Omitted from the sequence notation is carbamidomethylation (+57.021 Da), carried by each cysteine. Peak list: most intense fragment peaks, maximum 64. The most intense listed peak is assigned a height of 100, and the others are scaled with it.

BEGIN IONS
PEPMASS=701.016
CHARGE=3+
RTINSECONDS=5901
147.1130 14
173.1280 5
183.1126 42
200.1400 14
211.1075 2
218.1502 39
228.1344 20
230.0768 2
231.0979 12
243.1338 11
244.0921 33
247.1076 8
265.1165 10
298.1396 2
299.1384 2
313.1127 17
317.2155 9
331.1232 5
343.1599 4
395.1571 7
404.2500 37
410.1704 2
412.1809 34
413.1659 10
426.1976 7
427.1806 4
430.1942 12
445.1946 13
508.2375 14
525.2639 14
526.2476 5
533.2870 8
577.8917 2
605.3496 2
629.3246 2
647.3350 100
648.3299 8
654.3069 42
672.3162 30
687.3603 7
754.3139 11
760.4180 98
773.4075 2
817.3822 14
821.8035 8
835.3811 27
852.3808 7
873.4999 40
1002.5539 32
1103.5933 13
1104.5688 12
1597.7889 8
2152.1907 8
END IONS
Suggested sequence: QVDSIEYYTELINESVAK
How sure: confident, 99%
Other possibilities: none
Mods: none; Formula: C93H145N21O34; Explained intensity: 82%; Backbone bonds with an ion: 15 of 17; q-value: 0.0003; Neutral mass: 2100.026 Da; Order not shown by the fragments: Q1-V2, I5-E6
Labelled peaks: y1 147.11, a2 200.14, b2-NH3 211.11, y2 218.15, b2 228.13, int. TE 231.10, int. IE 243.13, int. NE 244.09, int. YT-H2O 247.11, int. YT 265.12, int. NES-H2O 313.11, y3 317.22, int. NES 331.12, b3 343.16, y4 404.25, b4-H2O 412.18, b4-NH3 413.17, b4 430.19, int. DSIE 445.19, b5-H2O 525.26, b5-NH3 526.25, y5 533.29, y6-H2O 629.32, y6 647.34, b6-H2O 654.31, b6 672.32, y7 760.42, b7-H2O 817.38, b7 835.38, y8 873.50, y9 1002.55, y10 1103.59

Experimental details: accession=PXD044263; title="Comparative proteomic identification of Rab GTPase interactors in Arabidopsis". Biological source: Arabidopsis thaliana. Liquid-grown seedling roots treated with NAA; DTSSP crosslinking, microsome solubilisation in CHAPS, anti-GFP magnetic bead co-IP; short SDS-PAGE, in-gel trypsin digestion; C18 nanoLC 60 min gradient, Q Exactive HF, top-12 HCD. The sample: strain: Col-0; material: roots; treatment: naphthyl acetic acid; dose: 5 µM; time: 3 days after treatment (17 days growth); medium: 0.3x Murashige and Skoog, 1% sucrose, liquid; extract: anti-GFP co-immunoprecipitation of crosslinked microsomes. Protein cleavage by trypsin.